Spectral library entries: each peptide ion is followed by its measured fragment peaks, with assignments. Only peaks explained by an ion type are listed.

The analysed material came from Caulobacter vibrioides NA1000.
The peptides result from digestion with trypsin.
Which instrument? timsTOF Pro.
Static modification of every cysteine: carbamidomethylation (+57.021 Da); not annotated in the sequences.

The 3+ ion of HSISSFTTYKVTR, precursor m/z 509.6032
1526.7964[1.000] (p)
503.3301[0.442] (y4)
767.4374[0.403] (y6)
666.3950[0.295] (y5)
503.6005[0.195] (p-H2O+++)
276.1683[0.184] (y2)
695.3686[0.170] (y12++)
742.3478[0.142] (b7-H2O)
371.6792[0.138] (b7-H2O++)
1102.5858[0.130] (y9)
1189.6293[0.124] (y10)
595.3181[0.116] (y10++)
686.3593[0.098] (y12-H2O++)
868.4880[0.093] (y7)
997.5283[0.085] (y8-H2O)
P(correct): 0.99

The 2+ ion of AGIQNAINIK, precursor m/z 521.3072
672.4023[1.000] (y6)
800.4594[0.887] (y7)
783.4367[0.482] (y7-NH3)
558.3590[0.305] (y5)
487.3222[0.281] (y4)
374.2408[0.281] (y3)
913.5449[0.085] (y8)
467.2240[0.074] (b5-NH3)
413.2141[0.073] (int(GIQN))
1041.6051[0.072] (p)
299.1723[0.066] (int(GIQ))
538.2612[0.057] (b6-NH3)
357.2122[0.057] (y3-NH3)
512.3000[0.050] (p-H2O++)
970.5664[0.047] (y9)
260.1978[0.047] (y2)
242.1509[0.046] (b3)
555.2897[0.046] (b6)
484.2515[0.043] (b5)
P(correct): 0.99